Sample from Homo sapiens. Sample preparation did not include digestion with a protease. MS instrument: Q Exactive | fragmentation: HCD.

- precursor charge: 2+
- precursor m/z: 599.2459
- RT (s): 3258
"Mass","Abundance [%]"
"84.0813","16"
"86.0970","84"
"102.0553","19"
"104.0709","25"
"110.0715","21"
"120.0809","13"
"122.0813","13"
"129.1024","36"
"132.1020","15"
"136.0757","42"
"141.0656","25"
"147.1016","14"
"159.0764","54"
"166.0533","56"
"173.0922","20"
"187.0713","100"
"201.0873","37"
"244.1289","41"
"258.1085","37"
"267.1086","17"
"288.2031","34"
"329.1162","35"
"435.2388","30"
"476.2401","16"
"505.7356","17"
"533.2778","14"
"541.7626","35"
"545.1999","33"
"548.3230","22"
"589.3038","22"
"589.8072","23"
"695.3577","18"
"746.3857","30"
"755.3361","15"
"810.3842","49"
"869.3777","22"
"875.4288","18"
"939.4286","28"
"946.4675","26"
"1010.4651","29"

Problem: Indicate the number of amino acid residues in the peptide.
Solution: Residues: 9.

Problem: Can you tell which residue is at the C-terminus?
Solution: Methionine (M)

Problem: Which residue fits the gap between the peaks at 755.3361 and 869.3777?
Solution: Observed difference: 114.0416. Matching residue: asparagine (N). Residue mass: 114.0429.

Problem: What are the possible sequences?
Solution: HEYDPINYM[Oxidation]
Estimated probability: 99%

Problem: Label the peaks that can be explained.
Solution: {"imm L/I": 86.10, "imm E": 102.06, "imm H": 110.07, "imm Y": 136.08, "y1": 166.05, "b2": 267.11, "y2": 329.12, "b4": 545.20, "b6": 755.34, "b7": 869.38}

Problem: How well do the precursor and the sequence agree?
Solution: From the calculated m/z, 599.2477, an error of -3.0 ppm follows.

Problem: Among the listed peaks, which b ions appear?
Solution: b2, b4, b6 and b7.

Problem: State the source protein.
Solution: E3 ubiquitin-protein ligase RBBP6 (RBBP6, Q7Z6E9), residues 140 to 148.

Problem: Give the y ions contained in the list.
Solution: y1 and y2.